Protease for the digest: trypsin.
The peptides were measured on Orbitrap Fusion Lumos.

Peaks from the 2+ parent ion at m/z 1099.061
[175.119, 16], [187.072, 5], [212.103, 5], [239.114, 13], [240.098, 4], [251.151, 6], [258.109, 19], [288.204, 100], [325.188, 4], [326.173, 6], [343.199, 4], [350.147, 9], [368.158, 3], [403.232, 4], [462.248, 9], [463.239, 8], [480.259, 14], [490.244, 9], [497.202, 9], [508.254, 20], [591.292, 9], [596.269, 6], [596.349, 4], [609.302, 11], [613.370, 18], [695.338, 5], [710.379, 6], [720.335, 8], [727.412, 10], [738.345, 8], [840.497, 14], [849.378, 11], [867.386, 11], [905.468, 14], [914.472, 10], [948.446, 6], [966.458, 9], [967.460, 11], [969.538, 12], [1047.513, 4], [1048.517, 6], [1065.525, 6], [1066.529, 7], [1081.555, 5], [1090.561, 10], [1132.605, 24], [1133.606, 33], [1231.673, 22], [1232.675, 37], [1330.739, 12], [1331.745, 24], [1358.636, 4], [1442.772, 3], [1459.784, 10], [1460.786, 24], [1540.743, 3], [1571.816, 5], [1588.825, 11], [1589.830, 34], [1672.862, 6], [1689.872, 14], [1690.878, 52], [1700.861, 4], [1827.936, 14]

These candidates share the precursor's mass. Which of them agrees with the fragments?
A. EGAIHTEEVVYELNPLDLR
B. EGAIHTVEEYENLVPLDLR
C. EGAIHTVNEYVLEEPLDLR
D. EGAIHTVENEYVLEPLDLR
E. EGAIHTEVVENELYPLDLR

Candidate A.

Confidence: 99%
What each peak is: 175.119 y1 | 288.204 y2 | 403.232 y3 | 613.370 y5 | 727.412 y6 | 840.497 y7 | 969.538 y8 | 1132.605 y9 | 1231.673 y10 | 1330.739 y11 | 1459.784 y12 | 1588.825 y13 | 1689.872 y14 | 187.072 b2 | 258.109 b3 | 508.254 b5 | 609.302 b6 | 738.345 b7 | 867.386 b8 | 966.458 b9 | 1065.525 b10 | 710.379 y6-NH3 | 1672.862 y14-NH3 | 240.098 b3-H2O | 490.244 b5-H2O | 591.292 b6-H2O | 720.335 b7-H2O | 849.378 b8-H2O | 948.446 b9-H2O | 1047.513 b10-H2O | 480.259 a5 | 1090.561 prec-NH3++ | 212.103 int NP | 239.114 int HT | 251.151 int IH | 325.188 int LNP | 326.173 int PLD | 350.147 int HTE-H2O | 368.158 int HTE | 497.202 int HTEE | 967.460 b9 iso1 | 1066.529 b10 iso1 | 1133.606 y9 iso1